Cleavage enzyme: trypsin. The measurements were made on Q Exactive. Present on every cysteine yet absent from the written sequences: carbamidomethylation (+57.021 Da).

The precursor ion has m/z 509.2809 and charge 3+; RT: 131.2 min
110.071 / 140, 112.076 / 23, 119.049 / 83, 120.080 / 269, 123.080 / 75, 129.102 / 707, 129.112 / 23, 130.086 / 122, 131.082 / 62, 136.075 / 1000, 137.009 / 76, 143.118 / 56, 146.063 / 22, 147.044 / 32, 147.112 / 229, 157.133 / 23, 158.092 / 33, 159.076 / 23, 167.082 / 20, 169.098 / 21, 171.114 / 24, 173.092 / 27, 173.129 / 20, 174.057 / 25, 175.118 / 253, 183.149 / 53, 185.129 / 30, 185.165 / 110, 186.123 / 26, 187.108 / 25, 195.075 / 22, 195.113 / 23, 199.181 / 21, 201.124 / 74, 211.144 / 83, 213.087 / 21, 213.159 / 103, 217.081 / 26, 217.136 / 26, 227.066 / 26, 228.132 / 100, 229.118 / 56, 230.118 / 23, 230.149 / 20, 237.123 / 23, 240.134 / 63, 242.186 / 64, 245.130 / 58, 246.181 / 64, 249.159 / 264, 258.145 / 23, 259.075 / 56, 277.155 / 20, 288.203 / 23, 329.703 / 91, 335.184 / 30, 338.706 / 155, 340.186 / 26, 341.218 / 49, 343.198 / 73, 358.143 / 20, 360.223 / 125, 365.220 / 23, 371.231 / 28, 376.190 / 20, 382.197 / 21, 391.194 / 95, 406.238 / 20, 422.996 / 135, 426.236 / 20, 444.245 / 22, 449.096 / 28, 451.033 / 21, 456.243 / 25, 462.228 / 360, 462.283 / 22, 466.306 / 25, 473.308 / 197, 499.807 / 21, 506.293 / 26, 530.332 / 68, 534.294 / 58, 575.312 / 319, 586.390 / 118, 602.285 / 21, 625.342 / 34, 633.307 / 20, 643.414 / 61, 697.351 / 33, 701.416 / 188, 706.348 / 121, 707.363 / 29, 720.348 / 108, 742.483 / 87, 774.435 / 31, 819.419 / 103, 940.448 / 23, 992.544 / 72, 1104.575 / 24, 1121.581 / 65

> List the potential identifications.
YLKEYQDLLNVK (0.99)

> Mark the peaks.
129.10 is y1-H2O, 130.09 is y1-NH3, 136.08 is Y immonium, 147.11 is y1, 246.18 is y2, 249.16 is a2, 277.16 is b2, 341.22 is LLN internal, 343.20 is y3-NH3, 360.22 is y3, 371.23 is LKE internal, 406.24 is y7-H2O²⁺, 456.24 is DLLN internal, 473.31 is y4, 506.29 is a4, 534.29 is b4, 586.39 is y5, 625.34 is y10²⁺, 697.35 is b5, 701.42 is y6, 940.45 is b7, 992.54 is y8, 1121.58 is y9